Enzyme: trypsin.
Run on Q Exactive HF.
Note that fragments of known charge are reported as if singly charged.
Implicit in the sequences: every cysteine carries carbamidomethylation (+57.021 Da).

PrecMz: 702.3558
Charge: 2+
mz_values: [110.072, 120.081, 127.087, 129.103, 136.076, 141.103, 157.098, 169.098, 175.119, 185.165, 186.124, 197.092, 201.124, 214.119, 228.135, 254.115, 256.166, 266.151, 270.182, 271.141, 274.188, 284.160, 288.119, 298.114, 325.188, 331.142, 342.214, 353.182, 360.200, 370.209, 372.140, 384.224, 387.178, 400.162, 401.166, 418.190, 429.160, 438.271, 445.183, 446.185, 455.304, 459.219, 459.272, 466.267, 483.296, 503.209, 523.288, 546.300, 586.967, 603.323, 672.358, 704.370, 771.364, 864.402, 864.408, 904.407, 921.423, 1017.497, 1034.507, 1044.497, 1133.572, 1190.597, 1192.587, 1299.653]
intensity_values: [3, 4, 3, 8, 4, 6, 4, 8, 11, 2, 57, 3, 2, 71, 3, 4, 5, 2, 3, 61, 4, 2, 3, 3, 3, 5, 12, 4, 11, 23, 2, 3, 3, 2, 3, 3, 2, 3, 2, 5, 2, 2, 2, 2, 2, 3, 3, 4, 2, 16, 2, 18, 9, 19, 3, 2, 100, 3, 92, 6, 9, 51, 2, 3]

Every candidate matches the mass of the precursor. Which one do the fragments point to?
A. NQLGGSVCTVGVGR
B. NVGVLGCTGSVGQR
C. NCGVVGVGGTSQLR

Choice B, NVGVLGCTGSVGQR. Totals of matched b and y ions: 1 for A, 15 for B and 1 for C.

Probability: 99%
Fragment assignments: y1 +R at 175.119, y3 +GQ at 360.200, y4 +V at 459.272, y5 +S at 546.300, y6 +G at 603.323, y7 +T at 704.370, y8 +C at 864.402, y9 +G at 921.423, y10 +L at 1034.507, y11 +V at 1133.572, y12 +G at 1190.597, b2 +NV at 214.119, b3 +G at 271.141, b4 +V at 370.209, b5 +L at 483.296, b2-NH3 at 197.092, b3-NH3 at 254.115, b4-NH3 at 353.182, b5-NH3 at 466.267, b6-NH3 at 523.288, a2 at 186.124, a4 at 342.214, internal-VG-CO at 129.103, internal-VG at 157.098, internal-VGV at 256.166, internal-GVL at 270.182, internal-LGC at 331.142